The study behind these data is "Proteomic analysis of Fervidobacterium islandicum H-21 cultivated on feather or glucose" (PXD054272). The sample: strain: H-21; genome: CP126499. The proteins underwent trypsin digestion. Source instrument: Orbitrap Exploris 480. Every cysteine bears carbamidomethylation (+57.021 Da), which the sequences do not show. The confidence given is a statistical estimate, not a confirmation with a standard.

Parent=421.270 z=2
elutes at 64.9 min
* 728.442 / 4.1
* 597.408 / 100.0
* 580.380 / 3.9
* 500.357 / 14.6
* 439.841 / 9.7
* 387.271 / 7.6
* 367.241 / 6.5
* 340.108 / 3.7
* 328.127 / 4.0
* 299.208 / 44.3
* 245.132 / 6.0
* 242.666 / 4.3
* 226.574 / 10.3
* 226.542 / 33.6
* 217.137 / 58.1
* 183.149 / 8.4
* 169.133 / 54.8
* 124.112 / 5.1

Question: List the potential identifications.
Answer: {"IMPIRVL": "very strong, 98%"}

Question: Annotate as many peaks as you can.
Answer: 217.137 (a2); 245.132 (b2); 299.208 (y5++); 387.271 (y3); 500.357 (y4); 580.380 (y5-NH3); 597.408 (y5); 728.442 (y6)

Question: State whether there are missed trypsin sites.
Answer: After R5; 1 in total.